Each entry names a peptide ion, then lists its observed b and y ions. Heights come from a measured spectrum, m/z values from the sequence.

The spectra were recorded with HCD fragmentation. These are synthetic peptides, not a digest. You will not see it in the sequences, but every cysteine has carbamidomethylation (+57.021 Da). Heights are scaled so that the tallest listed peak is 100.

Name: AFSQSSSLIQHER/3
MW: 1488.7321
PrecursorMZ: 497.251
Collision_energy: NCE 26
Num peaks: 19
175.119 2 y1
219.113 18 b2
304.162 3 y2
306.145 3 b3
341.685 2 y5 2+
398.227 1 y6 2+
441.220 8 y3
441.743 3 y7 2+
485.259 8 y8 2+
528.775 34 y9 2+
569.279 15 y4
592.805 11 y10 2+
636.321 100 y11 2+
682.363 9 y5
709.855 6 y12 2+
795.447 4 y6
882.479 4 y7
969.511 5 y8
1056.543 12 y9

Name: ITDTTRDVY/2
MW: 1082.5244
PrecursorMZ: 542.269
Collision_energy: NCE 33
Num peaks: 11
182.081 14 y1
215.139 21 b2
330.166 2 b3
402.198 2 b7 2+
552.278 4 y4
653.325 12 y5
754.373 41 y6
803.389 14 b7
869.400 100 y7
902.458 6 b8
970.448 82 y8

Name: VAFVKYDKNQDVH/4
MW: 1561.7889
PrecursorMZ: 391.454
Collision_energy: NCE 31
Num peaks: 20
156.077 100 y1
171.113 8 b2
255.145 32 y2
318.181 4 b3
370.172 6 y3
370.688 5 y6 2+
382.856 3 y9 3+
415.879 3 y10 3+
428.201 5 y7 2+
464.902 13 y11 3+
488.581 11 y12 3+
498.231 5 y4
509.733 17 y8 2+
573.781 30 y9 2+
612.274 10 y5
623.315 18 y10 2+
696.849 4 y11 2+
740.369 5 y6
855.396 6 y7
1018.459 9 y8

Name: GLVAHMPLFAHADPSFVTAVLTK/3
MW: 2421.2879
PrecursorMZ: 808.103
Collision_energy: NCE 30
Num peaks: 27
147.113 64 y1
171.113 18 b2
248.160 53 y2
270.181 62 b3
361.245 18 y3
460.313 13 y4
478.277 34 b5
587.813 33 b11 2+
609.318 66 b6
623.332 21 b12 2+
680.845 78 b13 2+
693.375 14 y13 2+
802.428 34 y15 2+
819.455 13 b8
846.422 14 b16 2+
895.956 20 b17 2+
907.496 66 y17 2+
946.480 16 b18 2+
966.523 11 b9
973.016 61 y18 2+
981.998 46 b19 2+
1031.533 18 b20 2+
1037.560 71 b10
1041.546 21 y19 2+
1062.619 100 y10
1177.646 38 y11
1248.683 43 y12

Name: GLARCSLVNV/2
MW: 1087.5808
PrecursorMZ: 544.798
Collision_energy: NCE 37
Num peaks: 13
118.086 19 y1
171.113 6 b2
232.129 33 y2
242.150 2 b3
323.160 2 b6 2+
331.198 2 y3
398.251 10 b4
558.282 4 b5
645.314 47 b6
758.398 100 b7
857.466 48 b8
918.483 4 y8
971.509 15 b9

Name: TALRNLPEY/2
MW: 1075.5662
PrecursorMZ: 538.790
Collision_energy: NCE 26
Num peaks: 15
173.092 10 b2
182.081 31 y1
311.124 2 y2
335.206 11 b6 2+
383.732 17 b7 2+
408.177 59 y3
442.277 3 b4
448.253 15 b8 2+
521.261 2 y4
556.320 5 b5
669.404 100 b6
791.405 5 y6
895.500 47 b8
904.489 16 y7
975.526 2 y8